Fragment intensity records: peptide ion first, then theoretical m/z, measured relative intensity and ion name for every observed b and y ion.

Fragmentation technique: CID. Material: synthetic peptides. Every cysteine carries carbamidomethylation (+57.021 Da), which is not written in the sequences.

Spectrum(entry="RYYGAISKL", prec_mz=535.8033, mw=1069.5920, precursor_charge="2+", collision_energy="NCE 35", masses=[260.197, 294.689, 320.172, 347.229, 406.208, 460.313, 470.256, 483.235, 588.372, 611.294, 724.378, 811.410, 914.498, 939.505], heights=[11, 2, 2, 15, 4, 4, 6, 4, 1, 17, 100, 75, 2, 9], assignment=["y2", "y6²⁺", "b2", "y3", "b7²⁺", "y4", "b8²⁺", "b3", "y6", "b5", "b6", "b7", "y8", "b8"])

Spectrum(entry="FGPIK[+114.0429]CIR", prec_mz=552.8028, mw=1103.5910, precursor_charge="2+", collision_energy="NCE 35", masses=[175.119, 288.203, 302.150, 415.234, 448.234, 450.758, 479.269, 657.372, 690.372, 803.456, 817.403, 900.508, 930.487], heights=[2, 2, 1, 1, 12, 100, 20, 6, 19, 3, 1, 4, 4], assignment=["y1", "y2", "b3", "b4", "y3", "y6²⁺", "y7²⁺", "b5", "y4", "y5", "b6", "y6", "b7"])

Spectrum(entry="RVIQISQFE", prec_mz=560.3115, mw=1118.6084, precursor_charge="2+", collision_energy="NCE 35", masses=[256.177, 295.129, 305.705, 349.221, 369.261, 413.251, 423.187, 486.785, 497.319, 510.219, 610.404, 623.304, 697.436, 751.362, 825.494, 864.446, 972.562], heights=[2, 65, 1, 2, 20, 2, 10, 96, 18, 69, 100, 14, 18, 17, 88, 3, 28], assignment=["b2", "y2", "b5²⁺", "b6²⁺", "b3", "b7²⁺", "y3", "b8²⁺", "b4", "y4", "b5", "y5", "b6", "y6", "b7", "y7", "b8"])

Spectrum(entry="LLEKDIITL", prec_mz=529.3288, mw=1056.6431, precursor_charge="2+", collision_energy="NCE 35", masses=[227.175, 233.150, 242.660, 346.234, 356.218, 413.258, 416.245, 459.318, 463.781, 472.787, 484.313, 574.345, 599.340, 702.440, 712.424, 825.508, 831.482, 926.556, 944.566], heights=[16, 58, 2, 7, 4, 2, 5, 2, 73, 5, 6, 2, 3, 5, 14, 100, 44, 34, 3], assignment=["b2", "y2", "b4²⁺", "y3", "b3", "b7²⁺", "y7²⁺", "y4", "b8²⁺", "y8²⁺", "b4", "y5", "b5", "y6", "b6", "b7", "y7", "b8", "y8"])

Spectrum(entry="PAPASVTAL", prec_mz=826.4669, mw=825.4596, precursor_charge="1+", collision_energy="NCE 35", masses=[266.150, 304.187, 337.187, 403.255, 424.219, 523.287, 624.335, 658.377, 695.372, 729.414], heights=[6, 2, 36, 2, 5, 19, 25, 100, 57, 4], assignment=["b3", "y3", "b4", "y4", "b5", "b6", "b7", "y7", "b8", "y8"])